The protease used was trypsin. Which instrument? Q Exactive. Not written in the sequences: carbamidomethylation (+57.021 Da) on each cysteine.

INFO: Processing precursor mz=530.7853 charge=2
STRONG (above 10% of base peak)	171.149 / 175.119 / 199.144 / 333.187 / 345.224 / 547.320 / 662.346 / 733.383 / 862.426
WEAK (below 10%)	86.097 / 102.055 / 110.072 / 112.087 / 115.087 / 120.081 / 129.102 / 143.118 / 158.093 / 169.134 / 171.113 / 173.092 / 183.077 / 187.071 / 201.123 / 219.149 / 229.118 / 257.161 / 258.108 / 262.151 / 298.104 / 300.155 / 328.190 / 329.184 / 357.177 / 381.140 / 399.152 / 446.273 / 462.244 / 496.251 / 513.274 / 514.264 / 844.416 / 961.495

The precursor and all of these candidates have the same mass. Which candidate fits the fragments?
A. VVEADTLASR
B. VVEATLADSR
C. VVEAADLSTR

A, which is VVEADTLASR. b and y ions that find a matching peak: 11 for A, 8 for B and 7 for C.

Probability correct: 0.99
Explained peaks: {"86.097": "imm(L/I)", "102.055": "imm(E)", "112.087": "imm(R-NH3)", "158.093": "y1-NH3", "171.149": "a2", "175.119": "y1", "187.071": "internal AD", "199.144": "b2", "201.123": "internal VE-CO", "229.118": "internal VE", "262.151": "y2", "300.155": "internal VEA", "328.190": "b3", "333.187": "y3", "446.273": "y4", "547.320": "y5", "662.346": "y6", "733.383": "y7", "844.416": "y8-H2O", "862.426": "y8", "961.495": "y9"}